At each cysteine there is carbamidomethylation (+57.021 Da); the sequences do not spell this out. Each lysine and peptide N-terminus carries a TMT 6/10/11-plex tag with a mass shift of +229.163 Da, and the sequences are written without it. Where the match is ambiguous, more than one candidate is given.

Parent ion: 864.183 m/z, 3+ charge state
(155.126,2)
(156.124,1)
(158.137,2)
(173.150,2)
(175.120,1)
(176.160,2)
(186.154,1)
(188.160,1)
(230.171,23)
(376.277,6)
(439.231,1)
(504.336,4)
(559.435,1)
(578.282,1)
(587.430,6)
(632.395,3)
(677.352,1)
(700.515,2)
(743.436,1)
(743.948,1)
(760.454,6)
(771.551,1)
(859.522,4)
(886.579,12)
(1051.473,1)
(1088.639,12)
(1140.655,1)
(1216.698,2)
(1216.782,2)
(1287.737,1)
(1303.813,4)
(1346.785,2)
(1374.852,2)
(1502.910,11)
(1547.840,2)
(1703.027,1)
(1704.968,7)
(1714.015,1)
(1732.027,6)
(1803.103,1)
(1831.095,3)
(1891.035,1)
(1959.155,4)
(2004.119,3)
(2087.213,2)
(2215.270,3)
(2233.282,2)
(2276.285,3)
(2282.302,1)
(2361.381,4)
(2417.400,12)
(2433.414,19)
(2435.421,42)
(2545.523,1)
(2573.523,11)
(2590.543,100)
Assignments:
376.28	y1
504.34	y2
632.40	y3
760.45	y4
859.52	y5
1216.78	y6
1303.81	y7
1374.85	y8
1502.91	y9
1704.97	y11
1891.04	y13
2004.12	y14
587.43	b1
700.52	b2
771.55	b3
886.58	b4
1088.64	b6
1216.70	b7
1287.74	b8
1732.03	b10
1831.10	b11
1959.16	b12
2087.21	b13
2215.27	b14
1714.02	b10-H2O
559.44	a1
1803.10	a11
2590.54	prec
230.17	intact tag
Peptide call: KLADSDQASKVQQQK
Confidence: 99%
Modifications: only the fixed ones
Chemical formula: C101[13C]16H200N26[15N]4O34
Monoisotopic mass: 2589.5261 Da
Matched intensity: 66%
Bonds covered: 13 of 14
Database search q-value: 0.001
From protein: Nuclear mitotic apparatus protein 1 (NUMA1, Q14980)
Precursor neutral mass: 2589.527 Da
Order not fixed by the main ion series: S5-D6

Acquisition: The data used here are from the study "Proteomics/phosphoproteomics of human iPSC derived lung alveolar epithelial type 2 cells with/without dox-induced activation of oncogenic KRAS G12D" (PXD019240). Sample species: Homo sapiens. The sample: strain: iPSC line with NKX2-1 GFP and SFTPC tdTomato reporters; material: iPSC-derived alveolar epithelial type 2 cells; genotype: doxycycline-inducible KRAS G12D in AAVS1; extract: whole proteome; tmt mix: doxycycline vs vehicle. Digestion protease: trypsin. MS used: Q Exactive HF-X. These are deconvoluted peaks, so an ion of higher charge, the precursor included, can appear at its 1+ m/z.